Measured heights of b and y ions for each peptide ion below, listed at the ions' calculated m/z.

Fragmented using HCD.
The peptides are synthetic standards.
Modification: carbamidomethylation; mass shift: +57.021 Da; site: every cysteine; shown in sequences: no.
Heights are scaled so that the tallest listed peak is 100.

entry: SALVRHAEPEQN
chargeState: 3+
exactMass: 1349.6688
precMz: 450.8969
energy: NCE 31
mz_array: [133.061,159.076,261.119,272.160,332.698,368.217,371.229,432.738,481.264,527.330,545.786,609.815,664.389,735.426,864.469,1090.564]
intensity_array: [73.00,13.00,2.00,10.00,8.00,14.00,2.00,100.00,54.00,7.00,45.00,7.00,7.00,9.00,52.98,6.00]
label: ["y1","b2","y2","b3","b6^2","b7^2","b4","b8^2","b9^2","b5","b10^2","b11^2","b6","b7","b8","b10"]

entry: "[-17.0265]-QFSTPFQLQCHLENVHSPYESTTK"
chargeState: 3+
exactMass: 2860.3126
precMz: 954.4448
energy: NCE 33
mz_array: [147.113,248.160,259.108,346.140,349.208,436.240,447.187,525.249,565.283,696.326,728.346,821.397,825.399,901.412,912.431,965.442,1021.984,1049.490,1086.013,1148.558,1159.547,1208.073,1262.601,1391.644,1504.728]
intensity_array: [39.99,24.00,28.00,36.01,18.01,43.99,13.00,18.99,21.00,16.00,11.00,9.00,100.00,17.00,95.02,11.00,32.01,49.00,9.00,9.00,16.00,39.99,17.00,18.99,15.00]
label: ["y1","y2","b2","b3","y3","y4","b4","y9^2","y5","y12^2","y6","y14^2","y7","y15^2","y8","y16^2","y17^2","y9","y18^2","y10","y19^2","y20^2","y11","y12","y13"]

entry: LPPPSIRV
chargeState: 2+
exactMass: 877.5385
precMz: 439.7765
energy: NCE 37
mz_array: [118.086,211.144,274.187,286.182,334.708,383.235,387.271,474.303,571.356,668.409,765.462]
intensity_array: [2.00,16.00,2.00,11.00,32.01,6.00,2.00,8.00,56.01,100.00,6.00]
label: ["y1","b2","y2","y5^2","y6^2","y7^2","y3","y4","y5","y6","y7"]

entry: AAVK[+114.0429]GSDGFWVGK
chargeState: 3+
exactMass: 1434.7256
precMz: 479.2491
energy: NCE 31
mz_array: [143.081,147.113,204.134,242.150,303.203,318.679,372.188,484.288,489.282,597.799,636.350,647.333,693.372,800.390,808.399,895.431,947.458,952.452,1194.590]
intensity_array: [47.00,24.00,100.00,7.00,56.01,7.00,6.00,7.00,85.01,54.98,17.00,29.00,39.99,9.00,18.99,12.00,9.00,70.02,7.00]
label: ["b2","y1","y2","b3","y3","y5^2","b7^2","b4","y4","y10^2","y5","y11^2","y6","b8","y7","y8","b9","y9","y10"]